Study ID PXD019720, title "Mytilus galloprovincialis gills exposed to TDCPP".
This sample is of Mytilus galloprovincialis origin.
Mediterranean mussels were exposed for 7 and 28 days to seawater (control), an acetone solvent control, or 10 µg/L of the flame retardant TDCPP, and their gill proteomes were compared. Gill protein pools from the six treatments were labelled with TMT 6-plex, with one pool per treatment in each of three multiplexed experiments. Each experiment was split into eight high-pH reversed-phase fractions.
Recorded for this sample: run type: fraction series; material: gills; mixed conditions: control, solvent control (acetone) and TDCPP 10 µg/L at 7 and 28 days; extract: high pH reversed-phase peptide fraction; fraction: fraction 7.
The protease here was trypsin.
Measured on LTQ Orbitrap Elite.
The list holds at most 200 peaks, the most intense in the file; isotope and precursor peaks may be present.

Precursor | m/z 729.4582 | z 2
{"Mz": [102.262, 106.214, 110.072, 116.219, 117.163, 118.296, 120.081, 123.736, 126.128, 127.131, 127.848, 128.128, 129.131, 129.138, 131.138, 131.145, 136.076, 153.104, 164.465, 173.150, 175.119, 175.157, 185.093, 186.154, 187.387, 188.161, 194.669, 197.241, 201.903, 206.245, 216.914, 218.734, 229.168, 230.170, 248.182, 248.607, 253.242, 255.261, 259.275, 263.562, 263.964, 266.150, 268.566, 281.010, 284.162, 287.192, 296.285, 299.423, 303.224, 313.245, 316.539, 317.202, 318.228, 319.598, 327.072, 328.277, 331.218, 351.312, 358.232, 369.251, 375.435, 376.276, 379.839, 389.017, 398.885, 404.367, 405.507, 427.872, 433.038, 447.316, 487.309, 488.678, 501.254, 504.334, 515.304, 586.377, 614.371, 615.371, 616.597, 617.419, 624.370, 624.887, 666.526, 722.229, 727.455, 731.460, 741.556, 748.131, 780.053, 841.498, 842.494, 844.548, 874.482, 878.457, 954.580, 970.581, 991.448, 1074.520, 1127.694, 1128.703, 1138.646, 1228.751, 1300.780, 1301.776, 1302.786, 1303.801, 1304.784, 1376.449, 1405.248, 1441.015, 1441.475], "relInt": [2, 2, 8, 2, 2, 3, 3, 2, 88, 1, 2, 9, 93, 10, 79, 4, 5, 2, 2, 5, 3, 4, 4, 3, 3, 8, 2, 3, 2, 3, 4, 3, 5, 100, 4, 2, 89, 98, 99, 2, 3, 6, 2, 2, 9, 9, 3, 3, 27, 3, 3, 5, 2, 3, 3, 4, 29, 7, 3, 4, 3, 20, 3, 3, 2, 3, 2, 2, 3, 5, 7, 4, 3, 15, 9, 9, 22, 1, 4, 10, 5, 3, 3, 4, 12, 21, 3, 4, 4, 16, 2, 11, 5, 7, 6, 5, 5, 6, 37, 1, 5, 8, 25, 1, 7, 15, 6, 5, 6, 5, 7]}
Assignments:
376.276 → y1 +K[TMT6plex]
504.334 → y2 +Q
617.419 → y3 +L
731.460 → y4 +N
844.548 → y5 +I
1127.694 → y8 +PSV
331.218 → b1 +[TMT6plex]-T
515.304 → b3 +PS
614.371 → b4 +V
727.455 → b5 +I
841.498 → b6 +N
954.580 → b7 +L
303.224 → a1
487.309 → a3
586.377 → a4
266.150 → internal PSV-H2O
284.162 → internal PSV
624.370 → internal PSVINL
230.170 → cleaved tag
126.128 → reporter ion
127.131 → reporter ion
128.128 → reporter ion
129.131 → reporter ion
129.138 → reporter ion
131.138 → reporter ion
131.145 → reporter ion
615.371 → b4 iso1
842.494 → b6 iso1
1128.703 → y8 iso1
Top hit: [TMT6plex]-TPSVINLQK[TMT6plex]
Confidence in the match: 0.99
PTMs: a TMT 6/10/11-plex tag on the N-terminus and a TMT 6/10/11-plex tag on K9; Elemental formula: C60[13C]8H118N14[15N]2O18; Matched intensity: 52%; Bond coverage: 7 of 8; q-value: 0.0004; Protein: MYND-type domain-containing protein (MGAL_10B073204, A0A8B6EJE9); Location: 286-294; Neutral mass: 1456.902 Da